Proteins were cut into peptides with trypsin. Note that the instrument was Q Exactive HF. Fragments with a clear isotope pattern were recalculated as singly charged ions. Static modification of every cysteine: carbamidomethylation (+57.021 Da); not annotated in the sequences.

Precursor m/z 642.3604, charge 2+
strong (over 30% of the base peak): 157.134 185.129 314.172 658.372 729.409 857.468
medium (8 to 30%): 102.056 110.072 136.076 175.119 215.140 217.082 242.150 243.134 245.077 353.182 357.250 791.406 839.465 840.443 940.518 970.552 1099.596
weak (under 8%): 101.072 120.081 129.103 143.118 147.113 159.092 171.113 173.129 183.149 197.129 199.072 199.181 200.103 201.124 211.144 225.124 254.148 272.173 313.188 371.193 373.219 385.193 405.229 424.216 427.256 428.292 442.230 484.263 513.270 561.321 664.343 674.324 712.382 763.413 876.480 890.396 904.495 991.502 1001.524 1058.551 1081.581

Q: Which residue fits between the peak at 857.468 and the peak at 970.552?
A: The residue mass of leucine or isoleucine (L/I) is 113.084, which matches the gap of 113.084.

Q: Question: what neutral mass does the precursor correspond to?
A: 1282.706 Da, which is the difference m/z − 1.00728 multiplied by 2.

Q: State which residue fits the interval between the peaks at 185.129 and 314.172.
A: Gap of 129.043 observed, consistent with residue mass 129.043 for glutamate (E).

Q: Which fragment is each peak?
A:
- imm Q, 101.072
- imm E, 102.056
- a2, 157.134
- y1, 175.119
- b2, 185.129
- int QA, 200.103
- int LE-28, 215.140
- int LE-18, 225.124
- int LQ, 242.150
- int LE, 243.134
- int LQA, 313.188
- b3, 314.172
- int ELQ-18, 353.182
- int ELQ, 371.193
- int PGVM, 385.193
- y3, 405.229
- b4, 427.256
- int ELQA, 442.230
- int PGVMV, 484.263
- y5, 561.321
- y6, 658.372
- y7-17, 712.382
- y7, 729.409
- y8-17, 840.443
- y8, 857.468
- y9, 970.552
- y10-18, 1081.581
- y10, 1099.596

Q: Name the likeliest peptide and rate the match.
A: ALELQAPGVMVR
Confidence: 0.99

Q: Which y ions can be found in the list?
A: y1, y3, y5, y6, y7, y8, y9 and y10.

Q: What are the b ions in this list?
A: b2, b3 and b4.

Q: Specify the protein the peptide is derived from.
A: ATP synthase subunit alpha (atpA, A0ABY3Z0A8), residues 132 to 143.